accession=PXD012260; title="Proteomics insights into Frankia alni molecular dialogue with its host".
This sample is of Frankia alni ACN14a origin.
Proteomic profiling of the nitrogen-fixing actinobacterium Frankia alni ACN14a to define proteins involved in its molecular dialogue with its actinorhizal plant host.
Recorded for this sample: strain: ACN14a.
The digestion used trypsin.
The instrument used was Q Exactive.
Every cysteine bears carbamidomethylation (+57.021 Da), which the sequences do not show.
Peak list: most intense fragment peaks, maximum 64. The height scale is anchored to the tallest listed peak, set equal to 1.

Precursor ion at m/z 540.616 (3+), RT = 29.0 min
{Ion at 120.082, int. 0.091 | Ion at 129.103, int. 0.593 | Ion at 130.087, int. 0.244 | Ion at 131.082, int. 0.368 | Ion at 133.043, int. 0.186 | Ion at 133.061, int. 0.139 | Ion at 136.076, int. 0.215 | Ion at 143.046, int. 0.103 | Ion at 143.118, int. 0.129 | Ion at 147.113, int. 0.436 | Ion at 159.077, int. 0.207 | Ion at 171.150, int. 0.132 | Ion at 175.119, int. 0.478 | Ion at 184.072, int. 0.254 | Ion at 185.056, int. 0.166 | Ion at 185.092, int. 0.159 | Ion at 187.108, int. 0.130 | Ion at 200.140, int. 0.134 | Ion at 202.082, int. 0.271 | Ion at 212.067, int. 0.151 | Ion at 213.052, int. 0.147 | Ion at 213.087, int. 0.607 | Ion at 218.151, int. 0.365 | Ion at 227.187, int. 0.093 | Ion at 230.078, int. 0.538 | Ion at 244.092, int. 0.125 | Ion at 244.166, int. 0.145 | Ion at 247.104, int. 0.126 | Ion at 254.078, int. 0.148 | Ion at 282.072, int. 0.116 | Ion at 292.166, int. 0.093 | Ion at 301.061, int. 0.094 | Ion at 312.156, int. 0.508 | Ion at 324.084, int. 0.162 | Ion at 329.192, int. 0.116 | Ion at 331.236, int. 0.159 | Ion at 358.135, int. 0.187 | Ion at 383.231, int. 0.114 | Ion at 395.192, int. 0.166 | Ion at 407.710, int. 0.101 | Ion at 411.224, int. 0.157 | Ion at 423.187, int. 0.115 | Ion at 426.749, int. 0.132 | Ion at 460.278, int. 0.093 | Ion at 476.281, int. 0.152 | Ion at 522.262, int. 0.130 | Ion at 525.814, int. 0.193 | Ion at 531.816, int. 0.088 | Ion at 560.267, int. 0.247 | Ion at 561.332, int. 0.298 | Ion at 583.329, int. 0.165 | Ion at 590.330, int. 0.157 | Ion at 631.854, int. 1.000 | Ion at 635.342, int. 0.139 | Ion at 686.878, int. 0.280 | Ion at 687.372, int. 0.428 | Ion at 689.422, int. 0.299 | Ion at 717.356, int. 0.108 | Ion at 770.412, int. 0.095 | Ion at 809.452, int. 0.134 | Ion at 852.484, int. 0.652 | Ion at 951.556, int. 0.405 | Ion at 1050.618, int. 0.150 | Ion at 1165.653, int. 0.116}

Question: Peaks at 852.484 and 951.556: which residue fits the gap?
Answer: A residue mass of 99.068, that of valine (V), matches the observed gap of 99.072.

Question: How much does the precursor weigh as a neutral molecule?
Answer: From (m/z − 1.00728) × 3 we get 1618.826 Da.

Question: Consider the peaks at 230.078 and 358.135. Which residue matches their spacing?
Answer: Here the gap is 128.057, a match for glutamine (Q) with its residue mass of 128.059.

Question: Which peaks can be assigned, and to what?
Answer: 129.10 y(1)-H2O | 130.09 y(1)-NH3 | 136.08 imm Y | 147.11 y(1) | 185.09 int(PD-CO) | 200.14 y(2)-H2O | 202.08 a(2) | 212.07 b(2)-H2O | 213.05 b(2)-NH3 | 213.09 int(PD) | 218.15 y(2) | 230.08 b(2) | 244.09 int(DQ) | 292.17 int(YK) | 312.16 int(PDV) | 331.24 y(3) | 358.14 b(3) | 411.22 int(PDVV) | 426.75 y(7)++ | 460.28 y(4) | 476.28 y(8)++ | 522.26 int(YKTE) | 525.81 y(9)++ | 561.33 y(5) | 583.33 y(10)++ | 631.85 y(11)++ | 686.88 y(12)-H2O++ | 687.37 y(12)-NH3++ | 689.42 y(6) | 852.48 y(7) | 951.56 y(8) | 1050.62 y(9) | 1165.65 y(10)

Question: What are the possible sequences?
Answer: NDQPDVVYKTEIAK - 99%

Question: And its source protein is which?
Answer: Protein translocase subunit SecA (secA, Q0RR55), residues 401 to 414.

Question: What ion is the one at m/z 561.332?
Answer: m/z 561.332 is y(5): the last 5 residues (TEIAK), charge 1+.

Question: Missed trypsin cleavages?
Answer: 1, located after K9.